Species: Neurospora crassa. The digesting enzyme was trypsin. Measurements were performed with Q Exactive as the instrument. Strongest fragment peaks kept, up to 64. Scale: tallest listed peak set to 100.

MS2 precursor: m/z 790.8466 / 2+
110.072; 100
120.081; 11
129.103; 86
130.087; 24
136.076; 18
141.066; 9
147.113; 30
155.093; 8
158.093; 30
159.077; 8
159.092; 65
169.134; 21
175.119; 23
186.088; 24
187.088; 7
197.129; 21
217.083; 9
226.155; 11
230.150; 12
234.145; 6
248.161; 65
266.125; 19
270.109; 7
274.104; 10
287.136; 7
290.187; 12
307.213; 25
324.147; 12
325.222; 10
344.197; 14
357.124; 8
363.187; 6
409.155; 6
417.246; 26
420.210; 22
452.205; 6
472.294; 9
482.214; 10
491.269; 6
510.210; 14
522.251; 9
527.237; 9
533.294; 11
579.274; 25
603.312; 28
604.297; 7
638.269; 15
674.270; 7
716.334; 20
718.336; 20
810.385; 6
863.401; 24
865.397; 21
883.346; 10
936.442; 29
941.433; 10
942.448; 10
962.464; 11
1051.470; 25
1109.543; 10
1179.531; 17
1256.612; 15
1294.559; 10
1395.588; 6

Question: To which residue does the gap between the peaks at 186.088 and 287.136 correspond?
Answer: gap=101.048; residue=threonine (T); residue mass=101.048

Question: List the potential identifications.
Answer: NATDGADAFDADLER
Confidence: 0.99

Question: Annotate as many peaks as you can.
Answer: imm(F) = 120.081 | a2 = 158.093 | y1 = 175.119 | b2 = 186.088 | b3-17 = 270.109 | internal-TDG = 274.104 | b3 = 287.136 | y3 = 417.246 | y5 = 603.312 | y6 = 718.336 | y7 = 865.397 | y8 = 936.442 | y9 = 1051.470 | y11 = 1179.531 | y12 = 1294.559 | y13 = 1395.588

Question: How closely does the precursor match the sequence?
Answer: +2.3 ppm, based on a calculated m/z of 790.8448.